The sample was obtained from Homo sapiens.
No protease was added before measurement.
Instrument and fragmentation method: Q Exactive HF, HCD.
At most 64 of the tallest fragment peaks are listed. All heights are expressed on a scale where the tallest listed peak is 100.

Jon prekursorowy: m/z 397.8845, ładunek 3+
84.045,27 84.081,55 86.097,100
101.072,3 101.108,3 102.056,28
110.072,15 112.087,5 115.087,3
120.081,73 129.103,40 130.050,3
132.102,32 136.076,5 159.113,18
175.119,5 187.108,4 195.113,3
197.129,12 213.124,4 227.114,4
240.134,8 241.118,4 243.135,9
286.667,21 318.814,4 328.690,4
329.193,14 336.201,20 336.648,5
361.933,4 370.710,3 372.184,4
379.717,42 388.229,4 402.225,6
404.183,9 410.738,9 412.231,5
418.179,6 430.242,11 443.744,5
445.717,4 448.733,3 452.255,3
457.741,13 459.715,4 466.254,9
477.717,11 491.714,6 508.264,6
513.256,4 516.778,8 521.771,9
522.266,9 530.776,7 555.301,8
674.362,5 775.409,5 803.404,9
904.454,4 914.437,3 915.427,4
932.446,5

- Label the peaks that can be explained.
  132.10 is y1 +I; 328.69 is b5²⁺; 402.23 is b6²⁺ +F; 466.25 is b7²⁺ +Q; 530.78 is b8²⁺ +E; 243.14 is y2-H2O; 674.36 is y5-H2O; 803.40 is y6-H2O; 240.13 is b2-H2O; 241.12 is b2-NH3; 457.74 is b7-NH3²⁺; 521.77 is b8-H2O²⁺; 522.27 is b8-NH3²⁺; 101.11 is a1; 84.05 is immonium E-H2O; 84.08 is immonium K-NH3; 86.10 is immonium L/I; 101.07 is immonium Q; 102.06 is immonium E; 112.09 is immonium R-NH3; 120.08 is immonium F

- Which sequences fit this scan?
  KEIERFQEI, probability 98%

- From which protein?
  Kinesin-like protein KIF18A (KIF18A, Q8NI77), residues 417 to 425.

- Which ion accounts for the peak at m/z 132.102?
  mz=132.102; ion=y1; description=the last residue (I), charge 1+